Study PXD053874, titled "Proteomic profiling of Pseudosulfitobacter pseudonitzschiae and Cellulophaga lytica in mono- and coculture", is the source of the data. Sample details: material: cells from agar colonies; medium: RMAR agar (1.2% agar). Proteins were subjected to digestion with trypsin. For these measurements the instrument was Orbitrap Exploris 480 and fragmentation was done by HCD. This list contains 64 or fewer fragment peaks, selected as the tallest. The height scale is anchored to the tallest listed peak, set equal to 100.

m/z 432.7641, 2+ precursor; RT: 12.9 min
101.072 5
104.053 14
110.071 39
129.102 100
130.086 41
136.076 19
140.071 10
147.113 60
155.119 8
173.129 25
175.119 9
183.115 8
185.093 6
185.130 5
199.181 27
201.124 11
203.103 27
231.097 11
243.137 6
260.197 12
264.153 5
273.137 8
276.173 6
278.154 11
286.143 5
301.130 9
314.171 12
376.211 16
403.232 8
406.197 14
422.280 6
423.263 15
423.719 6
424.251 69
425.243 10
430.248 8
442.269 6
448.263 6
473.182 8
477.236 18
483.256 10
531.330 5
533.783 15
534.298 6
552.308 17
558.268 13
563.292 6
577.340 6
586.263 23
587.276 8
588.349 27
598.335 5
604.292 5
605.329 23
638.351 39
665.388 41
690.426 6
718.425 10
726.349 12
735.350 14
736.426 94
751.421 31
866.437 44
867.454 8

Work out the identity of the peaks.
147.113 [y1 +K]; 260.197 [y2 +I]; 423.263 [y3 +Y]; 552.308 [y4 +E]; 665.388 [y5 +I]; 736.426 [y6 +A]; 442.269 [b4]; 605.329 [b5 +Y]; 718.425 [b6 +I]; 129.102 [y1-H2O]; 130.086 [y1-NH3]; 534.298 [y4-H2O]; 183.115 [b2-NH3]; 425.243 [b4-NH3]; 577.340 [a5]; 424.251 [prec-NH3++]; 314.171 [internal AIE]; 406.197 [internal IEY]; 477.236 [internal AIEY]; 136.076 [imm Y]

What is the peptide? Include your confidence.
{"KAIEYIK": "85%", "KALEYIK": "15%"}
The sequence fits with Ile and with Leu.
Probable second peptide in the scan: HYDGLMK (2+), giving 278.154 [y2]; 301.130 [b2]; 448.263 [y4]; 473.182 [b4]; 586.263 [b5]; 726.349 [y6]